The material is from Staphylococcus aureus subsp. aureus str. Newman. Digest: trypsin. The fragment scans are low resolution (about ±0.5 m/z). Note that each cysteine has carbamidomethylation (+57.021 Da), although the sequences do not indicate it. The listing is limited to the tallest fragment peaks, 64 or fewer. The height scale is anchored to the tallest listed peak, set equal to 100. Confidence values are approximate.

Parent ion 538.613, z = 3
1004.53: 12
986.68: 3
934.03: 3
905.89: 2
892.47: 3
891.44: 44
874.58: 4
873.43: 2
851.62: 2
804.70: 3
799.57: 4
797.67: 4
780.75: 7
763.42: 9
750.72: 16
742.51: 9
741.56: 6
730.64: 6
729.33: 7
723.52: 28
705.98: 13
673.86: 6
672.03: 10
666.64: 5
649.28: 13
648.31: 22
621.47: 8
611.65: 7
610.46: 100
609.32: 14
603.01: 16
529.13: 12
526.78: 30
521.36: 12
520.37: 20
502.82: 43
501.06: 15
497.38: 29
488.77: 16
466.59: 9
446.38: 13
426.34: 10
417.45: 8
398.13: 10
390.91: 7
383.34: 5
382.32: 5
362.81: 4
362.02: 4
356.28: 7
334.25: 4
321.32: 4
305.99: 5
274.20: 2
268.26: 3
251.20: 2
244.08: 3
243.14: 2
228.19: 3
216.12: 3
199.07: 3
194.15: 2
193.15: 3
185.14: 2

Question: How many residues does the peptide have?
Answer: 13 amino acid residues.

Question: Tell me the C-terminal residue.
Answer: K, lysine.

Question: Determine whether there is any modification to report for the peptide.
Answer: Yes, it carries a heavy SILAC label on K13.

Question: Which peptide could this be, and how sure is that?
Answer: VQQYEDQIINDLK(+8.01)
Posterior probability: 99%
Not ruled out: none in contention

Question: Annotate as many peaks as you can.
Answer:
mz,ion
228.19,b2
268.26,y2
356.28,b3
382.32,b6^2
383.34,y3
426.34,y7^2
446.38,b7^2
497.38,y4
502.82,b8^2
610.46,y5
611.65,y5+i
648.31,b5
673.86,b11^2
723.52,y6
763.42,b6
851.62,y7
873.43,b7-H2O
891.44,b7
892.47,b7+i
1004.53,b8

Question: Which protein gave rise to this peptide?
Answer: Putative dipeptidase SAV1751 (SAV1751, Q7A2R1), residues 6 to 18.

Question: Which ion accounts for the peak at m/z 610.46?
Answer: At m/z 610.46: y5, corresponding to the last 5 residues (INDLK), charge 1+.

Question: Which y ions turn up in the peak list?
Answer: y2, y3, y4, y5, y6 and y7.

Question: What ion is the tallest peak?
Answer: m/z 610.46 is identified as y5, representing the last 5 residues (INDLK), charge 1+.